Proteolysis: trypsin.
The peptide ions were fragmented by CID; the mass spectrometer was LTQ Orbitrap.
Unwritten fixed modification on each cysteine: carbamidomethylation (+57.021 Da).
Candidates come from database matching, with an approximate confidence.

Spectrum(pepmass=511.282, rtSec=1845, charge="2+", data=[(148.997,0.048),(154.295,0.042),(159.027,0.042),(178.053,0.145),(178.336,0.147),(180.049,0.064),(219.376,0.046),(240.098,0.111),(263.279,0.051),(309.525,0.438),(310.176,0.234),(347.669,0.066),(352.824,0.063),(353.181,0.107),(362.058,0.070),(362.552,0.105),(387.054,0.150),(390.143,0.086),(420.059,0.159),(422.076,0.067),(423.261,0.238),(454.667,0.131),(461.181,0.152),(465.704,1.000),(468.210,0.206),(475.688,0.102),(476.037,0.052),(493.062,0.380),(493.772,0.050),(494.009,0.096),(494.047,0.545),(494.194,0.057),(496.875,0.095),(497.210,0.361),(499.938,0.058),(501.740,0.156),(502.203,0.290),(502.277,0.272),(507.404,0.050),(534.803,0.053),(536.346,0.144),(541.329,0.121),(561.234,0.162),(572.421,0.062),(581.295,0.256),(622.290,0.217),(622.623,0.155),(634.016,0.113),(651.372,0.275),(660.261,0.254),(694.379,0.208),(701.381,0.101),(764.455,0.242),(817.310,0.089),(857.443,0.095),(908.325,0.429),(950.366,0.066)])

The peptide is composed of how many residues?
8 amino acid residues.

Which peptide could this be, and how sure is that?
EQLDLLYK - very strong

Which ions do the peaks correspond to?
240.098	b2-H2O
310.176	y2
353.181	b3-H2O
423.261	y3
468.210	b4-H2O
502.277	p-H2O^2
536.346	y4
581.295	b5-H2O
651.372	y5
694.379	b6-H2O
764.455	y6
857.443	b7-H2O

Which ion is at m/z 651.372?
The ion at m/z 651.372 is y5, corresponding to the last 5 residues (DLLYK), charge 1+.

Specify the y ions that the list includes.
y2, y3, y4, y5 and y6.

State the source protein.
GTPases (Dynamin-related) (SAMEA70245418_01047, A0A7I8NK77), residues 30 to 37; number of other genes with the same peptide: 21.